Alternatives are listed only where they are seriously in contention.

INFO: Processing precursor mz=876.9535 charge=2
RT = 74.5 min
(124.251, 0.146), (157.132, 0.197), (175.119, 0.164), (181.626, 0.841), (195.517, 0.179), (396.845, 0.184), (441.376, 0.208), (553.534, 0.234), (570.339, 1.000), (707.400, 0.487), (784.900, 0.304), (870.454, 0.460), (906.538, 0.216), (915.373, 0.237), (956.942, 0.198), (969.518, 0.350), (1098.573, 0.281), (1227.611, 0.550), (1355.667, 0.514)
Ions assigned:
  175.119 y1 +R
  570.339 y5
  707.400 y6 +H
  870.454 y7 +Y
  969.518 y8 +V
  1098.573 y9 +E
  1227.611 y10 +E
  1355.667 y11 +Q
  784.900 y14++ +GGV
  157.132 a2
Matches:
* AIGGVQEEVYHPNALR: 0.99
PTMs: none
Theoretical neutral mass: 1751.8955 Da
Explained intensity: 64%
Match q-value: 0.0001
Protein's organism: Arabidopsis thaliana
Specificity: one end was not made by the enzyme

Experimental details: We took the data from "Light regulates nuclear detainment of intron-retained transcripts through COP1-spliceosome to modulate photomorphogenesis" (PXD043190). The biological material was derived from Arabidopsis thaliana. Experimental condition: genotype: DCS3 overexpression (HA tag); treatment: immunoprecipitation bait DCS3 (HA tag). Proteolysis was carried out with trypsin. Note that the data were acquired on Orbitrap Fusion with HCD fragmentation.